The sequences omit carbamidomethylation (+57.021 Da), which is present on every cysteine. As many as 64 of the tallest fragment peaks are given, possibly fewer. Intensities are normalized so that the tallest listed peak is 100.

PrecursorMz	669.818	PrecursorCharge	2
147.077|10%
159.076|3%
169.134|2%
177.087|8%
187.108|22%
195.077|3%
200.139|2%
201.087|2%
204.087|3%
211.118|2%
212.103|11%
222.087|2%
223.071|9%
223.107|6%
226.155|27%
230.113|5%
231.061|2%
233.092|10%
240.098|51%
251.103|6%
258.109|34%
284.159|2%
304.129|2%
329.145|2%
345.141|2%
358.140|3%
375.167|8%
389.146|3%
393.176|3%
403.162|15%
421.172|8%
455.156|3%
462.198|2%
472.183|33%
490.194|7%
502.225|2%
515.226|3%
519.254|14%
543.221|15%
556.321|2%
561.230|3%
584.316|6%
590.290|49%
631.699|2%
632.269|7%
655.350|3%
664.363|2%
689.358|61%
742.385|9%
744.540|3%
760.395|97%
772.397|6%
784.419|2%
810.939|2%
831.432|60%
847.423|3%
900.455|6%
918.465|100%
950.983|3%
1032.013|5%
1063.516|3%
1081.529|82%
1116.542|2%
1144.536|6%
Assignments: y2-H2O at 159.08; y2 at 177.09; YS-CO internal at 223.11; a2 at 230.11; YS-H2O internal at 233.09; b2-H2O at 240.10; YS internal at 251.10; b2 at 258.11; y4-H2O at 345.14; a3 at 393.18; b3-H2O at 403.16; b3 at 421.17; b4-H2O at 490.19; y5-NH3 at 502.23; y5 at 519.25; b5-H2O at 561.23; y6 at 590.29; b6-H2O at 632.27; y7 at 689.36; y8-H2O at 742.39; y8 at 760.40; y9 at 831.43; y10-H2O at 900.46; y10 at 918.47; y11-H2O at 1063.52; y11 at 1081.53; b11-H2O at 1144.54
Top candidate: EQYSAAVARGESA (near certain, 99%)
Modifications: none; Intensity explained: 76%; Backbone bonds with an ion: 8 of 12; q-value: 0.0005; Source protein: Inter-alpha-trypsin inhibitor heavy chain H4 (ITIH4, Q3T052); Position in protein: 104-116

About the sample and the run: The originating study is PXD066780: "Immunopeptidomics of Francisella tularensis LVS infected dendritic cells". The workflow contained no protease digestion step. The instrument in this experiment was Q Exactive.